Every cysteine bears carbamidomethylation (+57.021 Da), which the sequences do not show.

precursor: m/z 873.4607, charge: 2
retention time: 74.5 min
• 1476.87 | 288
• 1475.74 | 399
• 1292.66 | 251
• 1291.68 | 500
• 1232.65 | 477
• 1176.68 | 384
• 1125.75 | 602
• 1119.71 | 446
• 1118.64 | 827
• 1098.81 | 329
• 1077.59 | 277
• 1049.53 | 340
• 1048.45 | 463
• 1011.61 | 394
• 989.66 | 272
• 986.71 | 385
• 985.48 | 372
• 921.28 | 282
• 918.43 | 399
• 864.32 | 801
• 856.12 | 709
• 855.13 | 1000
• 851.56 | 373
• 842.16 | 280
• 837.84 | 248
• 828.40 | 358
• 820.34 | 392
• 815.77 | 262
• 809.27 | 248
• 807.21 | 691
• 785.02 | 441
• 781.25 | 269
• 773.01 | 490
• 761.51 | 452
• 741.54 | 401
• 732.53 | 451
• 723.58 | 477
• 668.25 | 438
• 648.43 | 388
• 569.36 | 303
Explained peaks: y6 at 648.43 | y13^2 at 741.54 | y7 at 761.51 | precursor-H2O^2 at 864.32 | b8 at 985.48 | y9 at 1011.61 | b9 at 1098.81 | y10 at 1125.75
Match: TYEQVNHILTLDTAK, probability 90%
Formula: C77H124N20O26
Intensity explained: 22%
Bond coverage: 5 of 14
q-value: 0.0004
Protein match: Phage anti-repressor (NWMN_1811, A0A0H3K970)

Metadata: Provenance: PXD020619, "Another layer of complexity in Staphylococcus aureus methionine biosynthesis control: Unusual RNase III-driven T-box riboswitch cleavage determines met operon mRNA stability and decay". Species sampled: Staphylococcus aureus subsp. aureus str. Newman. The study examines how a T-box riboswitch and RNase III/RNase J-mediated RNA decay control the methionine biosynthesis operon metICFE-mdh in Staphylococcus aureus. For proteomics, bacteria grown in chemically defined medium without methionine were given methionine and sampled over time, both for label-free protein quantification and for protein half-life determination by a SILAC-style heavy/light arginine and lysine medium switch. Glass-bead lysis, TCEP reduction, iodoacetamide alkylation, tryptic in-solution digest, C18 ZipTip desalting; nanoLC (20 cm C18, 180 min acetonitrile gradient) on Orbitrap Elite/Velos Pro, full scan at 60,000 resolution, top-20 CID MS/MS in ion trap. Recorded for this sample: strain: Newman; material: cells; medium: chemically defined medium without methionine; treatment: methionine addition after methionine deprivation; dose: 10 mM methionine; time: 60 min after methionine addition; method: Orbitrap Elite, label-free. Proteins were proteolysed with trypsin. Acquired with CID fragmentation. Fragment tolerance: 0.5 m/z.